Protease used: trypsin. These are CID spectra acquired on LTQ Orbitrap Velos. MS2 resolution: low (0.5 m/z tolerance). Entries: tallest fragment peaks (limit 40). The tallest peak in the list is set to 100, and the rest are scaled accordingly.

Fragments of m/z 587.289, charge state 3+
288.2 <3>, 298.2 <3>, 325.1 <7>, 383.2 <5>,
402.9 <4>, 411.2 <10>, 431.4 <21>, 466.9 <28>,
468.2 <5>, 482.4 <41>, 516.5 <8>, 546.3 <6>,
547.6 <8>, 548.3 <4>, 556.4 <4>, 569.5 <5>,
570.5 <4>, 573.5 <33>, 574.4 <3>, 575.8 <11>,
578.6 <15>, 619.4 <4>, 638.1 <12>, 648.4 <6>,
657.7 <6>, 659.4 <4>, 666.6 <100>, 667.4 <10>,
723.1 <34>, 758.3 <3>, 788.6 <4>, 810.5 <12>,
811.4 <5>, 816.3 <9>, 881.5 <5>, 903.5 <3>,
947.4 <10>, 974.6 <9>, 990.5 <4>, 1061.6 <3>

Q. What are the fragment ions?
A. 648.4 [y5+]; 402.9 [y6++]; 431.4 [y7++]; 466.9 [y8++]; 516.5 [y9++]; 573.5 [y10++]; 638.1 [y11++]; 666.6 [y12++]; 723.1 [y13++]; 482.4 [y13+++]; 816.3 [y14++]; 298.2 [b2-H2O+]; 411.2 [b3-H2O+]; 810.5 [b7-H2O+]; 881.5 [b8-H2O+]; 547.6 [b10-H2O++]; 811.4 [b7-H2O+ iso1]

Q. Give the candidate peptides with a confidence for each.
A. EWIGENVAGRPNFDR, probability 0.99

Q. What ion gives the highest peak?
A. At m/z 666.6: y12++, corresponding to the last 12 residues (GENVAGRPNFDR), charge 2+.

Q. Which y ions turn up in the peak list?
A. y5, y6, y7, y8, y9, y10, y11, y12, y13 and y14.

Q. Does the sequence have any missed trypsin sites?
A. None were missed.

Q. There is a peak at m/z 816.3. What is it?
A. The signal at m/z 816.3 is annotated y14++: the last 14 residues (WIGENVAGRPNFDR), charge 2+.